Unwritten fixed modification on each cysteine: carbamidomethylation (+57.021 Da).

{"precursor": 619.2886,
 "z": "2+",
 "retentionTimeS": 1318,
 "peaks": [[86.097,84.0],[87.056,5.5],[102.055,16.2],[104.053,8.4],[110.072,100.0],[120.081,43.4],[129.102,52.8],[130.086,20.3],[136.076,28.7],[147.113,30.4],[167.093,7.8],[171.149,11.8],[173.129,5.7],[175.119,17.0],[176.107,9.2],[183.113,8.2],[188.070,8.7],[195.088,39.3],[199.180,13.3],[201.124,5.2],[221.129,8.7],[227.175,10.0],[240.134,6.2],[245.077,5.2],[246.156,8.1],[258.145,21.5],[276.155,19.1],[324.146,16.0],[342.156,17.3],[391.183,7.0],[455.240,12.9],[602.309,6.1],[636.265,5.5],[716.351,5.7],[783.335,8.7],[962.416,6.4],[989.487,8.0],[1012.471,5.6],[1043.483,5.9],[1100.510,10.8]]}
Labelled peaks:
m/z 147.113: y(1) +K
m/z 276.155: y(2) +E
m/z 391.183: y(3) +D
m/z 636.265: y(5) +NM
m/z 783.335: y(6) +F
m/z 1043.483: y(8) +FI
m/z 1100.510: y(9) +G
m/z 195.088: b(2) +HG
m/z 342.156: b(3) +F
m/z 455.240: b(4) +I
m/z 602.309: b(5) +F
m/z 716.351: b(6) +N
m/z 962.416: b(8) +MD
m/z 129.102: y(1)-H2O
m/z 130.086: y(1)-NH3
m/z 258.145: y(2)-H2O
m/z 324.146: b(3)-H2O
m/z 167.093: a(2)
m/z 245.077: internal DE
m/z 86.097: immonium L/I
m/z 87.056: immonium N
m/z 102.055: immonium E
m/z 104.053: immonium M
m/z 110.072: immonium H
m/z 120.081: immonium F
Peptide call: HGFIFNMDEK (0.99)
Mods: none | Monoisotopic mass: 1236.5597 Da | Matched intensity: 78% | Cleavages seen: 9 of 9 | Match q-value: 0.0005 | Taxon: Acetivibrio thermocellus | Precursor neutral mass: 1236.563 Da

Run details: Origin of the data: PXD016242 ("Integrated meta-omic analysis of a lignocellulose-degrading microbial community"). Sample conditions: organism: SEM1b microbial consortium (Ruminiclostridium thermocellum, Coprothermobacter proteolyticus, Methanothermobacter thermautotrophicus and others); material: cells from culture; medium: spruce cellulose medium; time: 13 h. The digesting enzyme was trypsin. Acquisition details: instrument Q Exactive, fragmentation HCD.